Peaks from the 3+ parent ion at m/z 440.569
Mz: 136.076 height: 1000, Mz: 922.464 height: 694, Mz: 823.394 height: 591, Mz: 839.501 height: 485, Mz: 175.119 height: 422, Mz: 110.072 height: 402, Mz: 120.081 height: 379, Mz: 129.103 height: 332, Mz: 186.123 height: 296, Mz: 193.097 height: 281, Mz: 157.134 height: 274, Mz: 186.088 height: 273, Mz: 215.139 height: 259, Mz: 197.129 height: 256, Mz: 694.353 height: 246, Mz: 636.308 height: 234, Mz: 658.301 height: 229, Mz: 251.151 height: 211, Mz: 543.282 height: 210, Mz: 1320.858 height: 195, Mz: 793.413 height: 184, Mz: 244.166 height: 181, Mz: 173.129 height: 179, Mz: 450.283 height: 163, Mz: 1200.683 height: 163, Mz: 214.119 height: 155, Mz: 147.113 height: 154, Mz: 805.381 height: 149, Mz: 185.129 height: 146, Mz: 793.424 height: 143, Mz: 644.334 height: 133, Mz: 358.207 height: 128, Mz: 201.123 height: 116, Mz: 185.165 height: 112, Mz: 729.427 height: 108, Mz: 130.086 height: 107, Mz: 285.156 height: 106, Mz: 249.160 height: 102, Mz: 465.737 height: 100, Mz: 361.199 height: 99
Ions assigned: y1 +R at 175.119; y3 +FK at 450.283; y5 +ED at 694.353; y6 +E at 823.394; y7 +V at 922.464; b2 +IA at 185.129; y6-H2O at 805.381; a2 at 157.134; internal ANV at 285.156; Imm-F at 120.081
Best match: IANVVEEDFKR
Posterior probability: 99%
Chemical formula: C58H94N16O19
Monoisotopic mass: 1318.6881 Da
Matched intensity: 32%
Cleavages seen: 6 of 10
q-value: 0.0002
Protein match: C2HC/C3H-type domain-containing protein (Tb07.21H15.370, Q57XS3)
Protein positions: 105-115
Species: Trypanosoma brucei
Precursor neutral mass: 1318.685 Da
Order not fixed by the main ion series: I1-A2, N3-V4, E7-D8, F9-K10

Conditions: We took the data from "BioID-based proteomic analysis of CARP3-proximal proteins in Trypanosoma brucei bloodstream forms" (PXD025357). Biological source: Trypanosoma brucei. The proteins had been digested by trypsin. What were the spectra measured on? Q Exactive. Fragments with a clear isotope pattern were recalculated as singly charged ions.